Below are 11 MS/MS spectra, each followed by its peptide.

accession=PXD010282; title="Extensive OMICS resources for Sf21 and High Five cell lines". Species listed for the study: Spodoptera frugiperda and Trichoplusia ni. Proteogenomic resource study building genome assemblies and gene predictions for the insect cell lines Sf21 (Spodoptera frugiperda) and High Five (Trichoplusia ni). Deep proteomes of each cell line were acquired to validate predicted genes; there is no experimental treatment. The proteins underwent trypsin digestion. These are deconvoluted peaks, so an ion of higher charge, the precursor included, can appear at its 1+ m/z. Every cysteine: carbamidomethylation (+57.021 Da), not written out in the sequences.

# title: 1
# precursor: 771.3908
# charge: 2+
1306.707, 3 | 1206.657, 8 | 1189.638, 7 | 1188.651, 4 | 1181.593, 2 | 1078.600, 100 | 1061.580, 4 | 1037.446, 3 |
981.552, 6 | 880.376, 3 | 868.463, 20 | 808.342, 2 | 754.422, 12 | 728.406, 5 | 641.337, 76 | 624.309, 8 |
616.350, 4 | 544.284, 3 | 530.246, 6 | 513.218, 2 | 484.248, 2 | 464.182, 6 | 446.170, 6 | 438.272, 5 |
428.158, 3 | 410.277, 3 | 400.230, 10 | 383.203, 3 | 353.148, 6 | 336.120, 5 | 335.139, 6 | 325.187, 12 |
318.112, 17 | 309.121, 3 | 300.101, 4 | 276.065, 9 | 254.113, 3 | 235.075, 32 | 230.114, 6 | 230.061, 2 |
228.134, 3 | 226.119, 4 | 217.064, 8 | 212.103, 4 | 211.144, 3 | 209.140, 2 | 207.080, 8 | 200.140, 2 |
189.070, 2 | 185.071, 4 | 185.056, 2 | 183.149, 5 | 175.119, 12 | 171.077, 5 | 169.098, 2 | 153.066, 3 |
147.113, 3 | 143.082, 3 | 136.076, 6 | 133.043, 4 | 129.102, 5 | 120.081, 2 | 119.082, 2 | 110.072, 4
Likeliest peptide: M[Oxidation]STQPINIPGSPQR 0.99
Chemical formula: C64H108N20O22S
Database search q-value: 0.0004
Measured neutral mass: 1540.767 Da
Stretches of unproven order: M1-S2, G10-S11, P12-Q13
Explained peaks:
175.119 → y1
400.230 → y3
544.284 → y5
641.337 → y6
754.422 → y7
868.463 → y8
981.552 → y9
1078.600 → y10
1206.657 → y11
235.075 → b2
336.120 → b3
464.182 → b4
383.203 → y3-NH3
624.309 → y6-NH3
1061.580 → y10-NH3
1188.651 → y11-H2O
1189.638 → y11-NH3
171.077 → b2-CH4SO
217.064 → b2-H2O
318.112 → b3-H2O
446.170 → b4-H2O
207.080 → a2
183.149 → int. PI-CO
200.140 → int. IN-CO
211.144 → int. PI
212.103 → int. TQ-H2O
226.119 → int. QP
228.134 → int. IN
230.114 → int. TQ
325.187 → int. PIN
438.272 → int. PINI

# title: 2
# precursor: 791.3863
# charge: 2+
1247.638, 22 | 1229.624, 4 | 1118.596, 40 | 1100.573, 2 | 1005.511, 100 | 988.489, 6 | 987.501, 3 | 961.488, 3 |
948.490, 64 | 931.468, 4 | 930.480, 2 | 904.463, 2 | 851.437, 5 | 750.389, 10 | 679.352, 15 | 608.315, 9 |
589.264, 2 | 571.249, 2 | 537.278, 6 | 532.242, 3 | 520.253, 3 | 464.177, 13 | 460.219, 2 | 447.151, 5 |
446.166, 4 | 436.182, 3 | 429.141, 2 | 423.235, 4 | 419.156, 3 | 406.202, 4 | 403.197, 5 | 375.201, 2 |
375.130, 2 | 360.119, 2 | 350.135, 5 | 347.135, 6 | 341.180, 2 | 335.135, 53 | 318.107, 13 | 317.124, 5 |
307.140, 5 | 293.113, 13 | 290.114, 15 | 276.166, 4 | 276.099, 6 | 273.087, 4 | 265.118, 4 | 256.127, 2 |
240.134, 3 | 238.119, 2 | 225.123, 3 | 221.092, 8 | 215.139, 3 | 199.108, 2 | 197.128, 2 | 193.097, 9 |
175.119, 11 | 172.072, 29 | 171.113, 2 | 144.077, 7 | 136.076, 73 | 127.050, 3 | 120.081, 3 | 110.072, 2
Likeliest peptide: NGYELGPTAAANFTR 0.99
Chemical formula: C69H104N20O23
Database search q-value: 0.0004
Measured neutral mass: 1580.758 Da
Stretches of unproven order: N1-G2
Explained peaks:
175.119 → y1
276.166 → y2
423.235 → y3
537.278 → y4
608.315 → y5
679.352 → y6
750.389 → y7
851.437 → y8
948.490 → y9
1005.511 → y10
1118.596 → y11
1247.638 → y12
172.072 → b2
335.135 → b3
464.177 → b4
520.253 → y4-NH3
930.480 → y9-H2O
931.468 → y9-NH3
987.501 → y10-H2O
988.489 → y10-NH3
1229.624 → y12-H2O
317.124 → b3-H2O
318.107 → b3-NH3
446.166 → b4-H2O
447.151 → b4-NH3
144.077 → a2
307.140 → a3
436.182 → a4
171.113 → int. LG
193.097 → int. GY-CO
199.108 → int. PT
221.092 → int. GY
238.119 → int. GPT-H2O
256.127 → int. GPT
265.118 → int. YE-CO
293.113 → int. YE
341.180 → int. PTAA
350.135 → int. GYE
120.081 → F immonium
136.076 → Y immonium

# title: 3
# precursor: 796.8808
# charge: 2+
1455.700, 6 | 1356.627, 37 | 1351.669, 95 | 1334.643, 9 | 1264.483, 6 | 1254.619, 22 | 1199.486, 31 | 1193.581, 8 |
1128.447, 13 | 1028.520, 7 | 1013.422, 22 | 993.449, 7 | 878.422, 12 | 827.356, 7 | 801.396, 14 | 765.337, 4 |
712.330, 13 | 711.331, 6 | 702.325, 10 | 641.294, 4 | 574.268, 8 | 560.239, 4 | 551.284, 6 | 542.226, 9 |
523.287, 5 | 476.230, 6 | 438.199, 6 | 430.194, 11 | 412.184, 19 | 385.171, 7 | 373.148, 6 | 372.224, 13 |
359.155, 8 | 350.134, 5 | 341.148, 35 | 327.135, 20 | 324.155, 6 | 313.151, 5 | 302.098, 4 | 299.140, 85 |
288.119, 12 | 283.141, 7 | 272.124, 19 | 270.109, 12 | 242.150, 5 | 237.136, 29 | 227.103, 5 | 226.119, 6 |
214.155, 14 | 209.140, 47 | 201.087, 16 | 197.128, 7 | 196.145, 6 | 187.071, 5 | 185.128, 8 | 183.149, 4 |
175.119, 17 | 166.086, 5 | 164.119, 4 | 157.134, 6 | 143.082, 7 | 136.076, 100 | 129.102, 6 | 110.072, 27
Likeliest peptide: HVYSLDLSESSAER 0.99
Chemical formula: C67H105N19O26
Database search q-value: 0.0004
Measured neutral mass: 1591.747 Da
Stretches of unproven order: Y3-L5, S8-E13
Explained peaks:
175.119 → y1
765.337 → y7
878.422 → y8
993.449 → y9
1356.627 → y12
1455.700 → y13
237.136 → b2
209.140 → a2
270.109 → int. SAE-H2O
288.119 → int. SAE
110.072 → H immonium
136.076 → Y immonium

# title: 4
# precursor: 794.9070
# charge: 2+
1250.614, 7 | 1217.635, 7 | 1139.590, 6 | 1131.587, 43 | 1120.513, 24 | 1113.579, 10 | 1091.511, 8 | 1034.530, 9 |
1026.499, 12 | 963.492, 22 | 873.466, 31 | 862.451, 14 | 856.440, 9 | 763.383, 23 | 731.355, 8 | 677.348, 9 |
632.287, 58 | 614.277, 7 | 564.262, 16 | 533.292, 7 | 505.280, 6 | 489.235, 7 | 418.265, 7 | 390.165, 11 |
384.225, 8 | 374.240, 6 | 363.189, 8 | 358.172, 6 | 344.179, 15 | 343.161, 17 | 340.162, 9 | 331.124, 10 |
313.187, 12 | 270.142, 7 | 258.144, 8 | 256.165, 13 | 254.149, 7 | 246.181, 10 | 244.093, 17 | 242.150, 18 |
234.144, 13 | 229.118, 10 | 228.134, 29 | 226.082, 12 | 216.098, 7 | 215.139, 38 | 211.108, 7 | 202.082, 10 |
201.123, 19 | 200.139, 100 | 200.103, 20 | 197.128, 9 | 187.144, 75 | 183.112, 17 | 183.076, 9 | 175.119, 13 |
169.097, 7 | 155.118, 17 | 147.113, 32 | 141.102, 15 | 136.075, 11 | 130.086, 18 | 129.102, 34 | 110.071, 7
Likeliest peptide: TLENPATVTEDATVK 0.99
Chemical formula: C67H113N17O27
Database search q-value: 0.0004
Measured neutral mass: 1587.799 Da
Stretches of unproven order: T1-L2, T9-E10, A12-T13
Explained peaks:
147.113 → y1
246.181 → y2
418.265 → y4
533.292 → y5
763.383 → y7
862.451 → y8
963.492 → y9
1034.530 → y10
1131.587 → y11
215.139 → b2
344.179 → b3
129.102 → y1-H2O
130.086 → y1-NH3
1113.579 → y11-H2O
197.128 → b2-H2O
187.144 → a2
270.142 → int. PAT

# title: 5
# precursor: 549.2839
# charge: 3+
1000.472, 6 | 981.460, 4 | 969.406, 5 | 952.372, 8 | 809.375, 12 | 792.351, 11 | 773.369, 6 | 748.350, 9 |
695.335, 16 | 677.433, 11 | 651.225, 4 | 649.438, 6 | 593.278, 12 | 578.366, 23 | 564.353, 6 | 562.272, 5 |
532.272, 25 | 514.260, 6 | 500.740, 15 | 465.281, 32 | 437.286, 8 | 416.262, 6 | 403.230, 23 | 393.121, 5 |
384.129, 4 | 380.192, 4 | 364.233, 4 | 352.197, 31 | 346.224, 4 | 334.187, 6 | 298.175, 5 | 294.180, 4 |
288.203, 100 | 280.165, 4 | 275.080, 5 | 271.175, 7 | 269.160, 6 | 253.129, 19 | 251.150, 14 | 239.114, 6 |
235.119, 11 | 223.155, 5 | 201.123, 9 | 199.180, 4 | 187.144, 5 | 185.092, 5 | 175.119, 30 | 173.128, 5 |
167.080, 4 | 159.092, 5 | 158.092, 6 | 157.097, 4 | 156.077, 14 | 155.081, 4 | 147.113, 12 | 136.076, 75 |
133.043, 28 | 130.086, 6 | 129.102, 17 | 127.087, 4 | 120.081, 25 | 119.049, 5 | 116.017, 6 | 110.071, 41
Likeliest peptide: LTHLLVCNYEDLR 0.99
Chemical formula: C72H116N20O22S
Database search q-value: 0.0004
Measured neutral mass: 1644.830 Da
Stretches of unproven order: L1-H3
Explained peaks:
175.119 → y1
288.203 → y2
403.230 → y3
532.272 → y4
695.335 → y5
809.375 → y6
969.406 → y7
352.197 → b3
465.281 → b4
578.366 → b5
677.433 → b6
158.092 → y1-NH3
271.175 → y2-NH3
514.260 → y4-H2O
792.351 → y6-NH3
334.187 → b3-H2O
187.144 → a2
437.286 → a4
649.438 → a6
223.155 → int. HL-CO
239.114 → int. TH
251.150 → int. HL
275.080 → int. CN
364.233 → int. HLL
110.071 → H immonium
133.043 → C(cam) immonium
136.076 → Y immonium

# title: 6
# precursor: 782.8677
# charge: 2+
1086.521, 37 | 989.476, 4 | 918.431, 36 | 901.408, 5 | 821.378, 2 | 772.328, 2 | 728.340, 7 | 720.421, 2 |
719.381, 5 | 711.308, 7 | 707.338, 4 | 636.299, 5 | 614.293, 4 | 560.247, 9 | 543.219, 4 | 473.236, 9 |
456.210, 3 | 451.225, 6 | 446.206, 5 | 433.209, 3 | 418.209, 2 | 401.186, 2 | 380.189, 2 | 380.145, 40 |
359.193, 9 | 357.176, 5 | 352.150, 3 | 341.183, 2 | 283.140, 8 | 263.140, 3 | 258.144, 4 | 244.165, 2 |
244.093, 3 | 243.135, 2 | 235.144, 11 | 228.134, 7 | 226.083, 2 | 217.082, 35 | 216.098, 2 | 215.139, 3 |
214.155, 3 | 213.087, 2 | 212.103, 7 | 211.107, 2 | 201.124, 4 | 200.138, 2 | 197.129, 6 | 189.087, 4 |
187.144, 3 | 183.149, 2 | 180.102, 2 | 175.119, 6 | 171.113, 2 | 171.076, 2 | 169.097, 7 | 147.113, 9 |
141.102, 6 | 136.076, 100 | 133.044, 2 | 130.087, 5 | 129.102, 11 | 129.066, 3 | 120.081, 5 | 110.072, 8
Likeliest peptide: TDYVPAPNAYNPDK 0.99
Chemical formula: C70H101N17O24
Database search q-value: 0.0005
Measured neutral mass: 1563.721 Da
Stretches of unproven order: T1-D2, P12-D13
Explained peaks:
147.113 → y1
359.193 → y3
473.236 → y4
636.299 → y5
707.338 → y6
821.378 → y7
918.431 → y8
989.476 → y9
1086.521 → y10
217.082 → b2
380.145 → b3
129.102 → y1-H2O
130.087 → y1-NH3
341.183 → y3-H2O
456.210 → y4-NH3
901.408 → y8-NH3
189.087 → a2
352.150 → a3
141.102 → int. PA-CO
169.097 → int. PA
197.129 → int. VP
212.103 → int. PN
213.087 → int. PD
235.144 → int. YV-CO
263.140 → int. YV
283.140 → int. APN
446.206 → int. PNAY
560.247 → int. PNAYN
614.293 → int. PAPNAY
136.076 → Y immonium

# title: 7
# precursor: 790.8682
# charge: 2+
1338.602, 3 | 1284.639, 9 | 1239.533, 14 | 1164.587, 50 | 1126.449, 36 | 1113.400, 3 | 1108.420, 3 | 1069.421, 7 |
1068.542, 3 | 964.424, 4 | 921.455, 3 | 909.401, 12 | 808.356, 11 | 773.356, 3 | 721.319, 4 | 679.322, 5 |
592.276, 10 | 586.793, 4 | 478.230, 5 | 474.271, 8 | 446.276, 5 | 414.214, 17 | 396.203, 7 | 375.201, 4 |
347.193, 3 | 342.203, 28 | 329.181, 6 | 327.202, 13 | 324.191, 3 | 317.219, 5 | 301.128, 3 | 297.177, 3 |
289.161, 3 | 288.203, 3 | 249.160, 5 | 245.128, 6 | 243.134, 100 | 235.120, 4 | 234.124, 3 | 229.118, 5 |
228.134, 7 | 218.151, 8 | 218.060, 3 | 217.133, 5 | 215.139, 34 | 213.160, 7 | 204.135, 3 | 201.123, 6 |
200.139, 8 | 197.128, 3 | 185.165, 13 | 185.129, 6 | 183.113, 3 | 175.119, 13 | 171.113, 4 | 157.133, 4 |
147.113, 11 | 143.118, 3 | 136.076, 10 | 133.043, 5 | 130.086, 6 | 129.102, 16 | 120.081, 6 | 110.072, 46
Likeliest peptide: IEVLGCTSENMEAK 0.99
Chemical formula: C64H109N17O25S2
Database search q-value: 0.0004
Measured neutral mass: 1579.722 Da
Stretches of unproven order: I1-E2
Explained peaks:
147.113 → y1
218.151 → y2
347.193 → y3
478.230 → y4
592.276 → y5
721.319 → y6
808.356 → y7
909.401 → y8
1069.421 → y9
1126.449 → y10
1239.533 → y11
1338.602 → y12
243.134 → b2
342.203 → b3
129.102 → y1-H2O
130.086 → y1-NH3
200.139 → y2-H2O
201.123 → y2-NH3
329.181 → y3-H2O
324.191 → b3-H2O
215.139 → a2
143.118 → int. LG-CO
171.113 → int. LG
185.165 → int. VL-CO
213.160 → int. VL
218.060 → int. GC
229.118 → int. EV
133.043 → C(cam) immonium

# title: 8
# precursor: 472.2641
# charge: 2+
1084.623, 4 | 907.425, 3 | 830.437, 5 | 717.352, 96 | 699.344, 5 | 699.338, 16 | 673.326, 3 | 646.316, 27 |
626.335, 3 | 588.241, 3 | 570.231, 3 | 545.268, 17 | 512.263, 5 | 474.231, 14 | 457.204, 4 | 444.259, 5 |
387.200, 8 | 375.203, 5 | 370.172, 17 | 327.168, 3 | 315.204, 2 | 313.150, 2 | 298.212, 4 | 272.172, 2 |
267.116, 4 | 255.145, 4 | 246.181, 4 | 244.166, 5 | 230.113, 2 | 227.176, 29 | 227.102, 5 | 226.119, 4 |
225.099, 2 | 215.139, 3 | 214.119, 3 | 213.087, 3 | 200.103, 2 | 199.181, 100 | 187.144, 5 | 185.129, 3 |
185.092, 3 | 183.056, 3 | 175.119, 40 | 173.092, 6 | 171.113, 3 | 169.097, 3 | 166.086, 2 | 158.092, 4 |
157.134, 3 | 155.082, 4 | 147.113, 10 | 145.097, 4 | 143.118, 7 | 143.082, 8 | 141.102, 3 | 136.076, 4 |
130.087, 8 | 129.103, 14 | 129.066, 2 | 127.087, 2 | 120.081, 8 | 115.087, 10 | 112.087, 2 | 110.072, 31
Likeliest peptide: LIATASPDR 0.99
Chemical formula: C40H70N12O14
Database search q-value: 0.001
Measured neutral mass: 942.514 Da
Stretches of unproven order: P7-D8
Explained peaks:
175.119 → y1
387.200 → y3
474.231 → y4
545.268 → y5
646.316 → y6
717.352 → y7
830.437 → y8
227.176 → b2
298.212 → b3
158.092 → y1-NH3
370.172 → y3-NH3
457.204 → y4-NH3
699.344 → y7-H2O
199.181 → a2
145.097 → int. AT-CO
155.082 → int. AT-H2O
157.134 → int. IA-CO
173.092 → int. AT
185.092 → int. SP
185.129 → int. IA
213.087 → int. PD
112.087 → R-NH3 immonium

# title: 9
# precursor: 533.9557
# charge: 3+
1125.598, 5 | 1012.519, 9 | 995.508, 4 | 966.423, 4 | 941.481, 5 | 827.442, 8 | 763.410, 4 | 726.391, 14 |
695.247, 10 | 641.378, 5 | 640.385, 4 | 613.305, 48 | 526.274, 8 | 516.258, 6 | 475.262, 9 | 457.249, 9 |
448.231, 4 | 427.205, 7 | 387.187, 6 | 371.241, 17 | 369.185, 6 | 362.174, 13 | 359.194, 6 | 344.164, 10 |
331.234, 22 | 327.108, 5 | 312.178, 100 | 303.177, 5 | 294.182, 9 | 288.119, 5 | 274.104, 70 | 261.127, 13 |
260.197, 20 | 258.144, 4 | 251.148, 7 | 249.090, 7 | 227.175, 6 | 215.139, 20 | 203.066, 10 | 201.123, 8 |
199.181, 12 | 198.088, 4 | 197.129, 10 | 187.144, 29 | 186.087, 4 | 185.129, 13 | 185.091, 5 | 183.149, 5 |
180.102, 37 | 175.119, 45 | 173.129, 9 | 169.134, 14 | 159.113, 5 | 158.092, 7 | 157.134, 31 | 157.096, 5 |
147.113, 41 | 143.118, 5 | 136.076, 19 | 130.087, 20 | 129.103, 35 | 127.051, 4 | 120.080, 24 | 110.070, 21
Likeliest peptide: IM[Oxidation]TILANTLSVDHR 0.99
Chemical formula: C68H118N20O22S
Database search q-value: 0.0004
Measured neutral mass: 1598.845 Da
Stretches of unproven order: I1-M2
Explained peaks:
175.119 → y1
312.178 → y2
427.205 → y3
526.274 → y4
613.305 → y5
726.391 → y6
827.442 → y7
941.481 → y8
1012.519 → y9
1125.598 → y10
261.127 → b2
362.174 → b3
475.262 → b4
158.092 → y1-NH3
197.129 → b2-CH4SO
344.164 → b3-H2O
457.249 → b4-H2O
110.070 → H immonium

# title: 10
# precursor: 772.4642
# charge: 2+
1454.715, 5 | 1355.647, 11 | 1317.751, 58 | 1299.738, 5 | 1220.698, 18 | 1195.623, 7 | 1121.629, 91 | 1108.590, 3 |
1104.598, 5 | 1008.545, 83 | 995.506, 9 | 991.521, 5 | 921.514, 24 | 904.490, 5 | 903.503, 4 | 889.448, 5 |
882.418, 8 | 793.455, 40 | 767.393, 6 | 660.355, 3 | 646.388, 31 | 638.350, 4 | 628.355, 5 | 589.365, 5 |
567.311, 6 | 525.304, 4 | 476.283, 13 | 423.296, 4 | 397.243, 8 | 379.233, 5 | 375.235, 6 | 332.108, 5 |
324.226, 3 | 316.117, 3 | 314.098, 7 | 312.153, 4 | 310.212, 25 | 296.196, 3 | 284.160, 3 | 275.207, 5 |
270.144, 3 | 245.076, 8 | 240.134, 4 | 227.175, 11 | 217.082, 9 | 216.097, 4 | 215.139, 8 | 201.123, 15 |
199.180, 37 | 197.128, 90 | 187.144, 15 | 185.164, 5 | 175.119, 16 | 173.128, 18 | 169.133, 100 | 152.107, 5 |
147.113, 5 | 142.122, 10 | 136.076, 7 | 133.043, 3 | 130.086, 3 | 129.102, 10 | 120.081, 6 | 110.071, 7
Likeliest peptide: LIPVLSQFGITSLR 0.99
Chemical formula: C72H122N18O19
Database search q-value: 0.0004
Measured neutral mass: 1542.914 Da
Stretches of unproven order: S12-L13
Explained peaks:
175.119 → y1
375.235 → y3
476.283 → y4
589.365 → y5
646.388 → y6
793.455 → y7
921.514 → y8
1008.545 → y9
1121.629 → y10
1220.698 → y11
1317.751 → y12
227.175 → b2
324.226 → b3
423.296 → b4
903.503 → y8-H2O
904.490 → y8-NH3
991.521 → y9-NH3
1104.598 → y10-NH3
1299.738 → y12-H2O
199.180 → a2
169.133 → int. PV-CO
173.128 → int. LS-CO
187.144 → int. IT-CO
197.128 → int. PV
201.123 → int. LS
215.139 → int. IT
216.097 → int. SQ
310.212 → int. IPV
397.243 → int. PVLS
525.304 → int. PVLSQ
120.081 → F immonium

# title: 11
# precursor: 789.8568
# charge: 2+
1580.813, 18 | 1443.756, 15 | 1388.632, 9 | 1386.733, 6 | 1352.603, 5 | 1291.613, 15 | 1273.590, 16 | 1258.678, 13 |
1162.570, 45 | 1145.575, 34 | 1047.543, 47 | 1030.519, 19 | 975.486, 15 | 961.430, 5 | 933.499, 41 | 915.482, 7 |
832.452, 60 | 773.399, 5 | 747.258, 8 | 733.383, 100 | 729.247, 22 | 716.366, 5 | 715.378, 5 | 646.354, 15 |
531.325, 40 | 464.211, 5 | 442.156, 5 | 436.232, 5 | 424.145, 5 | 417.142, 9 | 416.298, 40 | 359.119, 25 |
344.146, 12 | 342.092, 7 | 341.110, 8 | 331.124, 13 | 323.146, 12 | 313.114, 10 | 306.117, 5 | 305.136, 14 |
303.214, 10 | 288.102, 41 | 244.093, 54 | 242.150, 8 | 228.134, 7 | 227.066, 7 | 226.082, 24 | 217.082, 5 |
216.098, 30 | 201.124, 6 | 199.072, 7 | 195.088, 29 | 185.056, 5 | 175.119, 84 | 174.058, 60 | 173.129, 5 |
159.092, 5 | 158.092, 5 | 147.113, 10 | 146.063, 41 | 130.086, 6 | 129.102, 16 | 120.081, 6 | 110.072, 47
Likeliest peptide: [Acetyl]-MNEDNTVSDDLKR 0.99
Chemical formula: C62H103N19O27S
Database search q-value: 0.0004
Measured neutral mass: 1577.699 Da
Stretches of unproven order: none
Explained peaks:
175.119 → y1
303.214 → y2
416.298 → y3
531.325 → y4
646.354 → y5
733.383 → y6
832.452 → y7
933.499 → y8
1047.543 → y9
1162.570 → y10
1291.613 → y11
174.058 → b1
288.102 → b2
417.142 → b3
747.258 → b6
158.092 → y1-NH3
715.378 → y6-H2O
915.482 → y8-H2O
1030.519 → y9-NH3
1388.632 → y12-NH3
729.247 → b6-H2O
146.063 → a1
173.129 → int. TV-CO
201.124 → int. TV
216.098 → int. NT
226.082 → int. NE-H2O
244.093 → int. NE
313.114 → int. DNT-H2O
331.124 → int. DNT
341.110 → int. NED-H2O
344.146 → int. DDL
359.119 → int. NED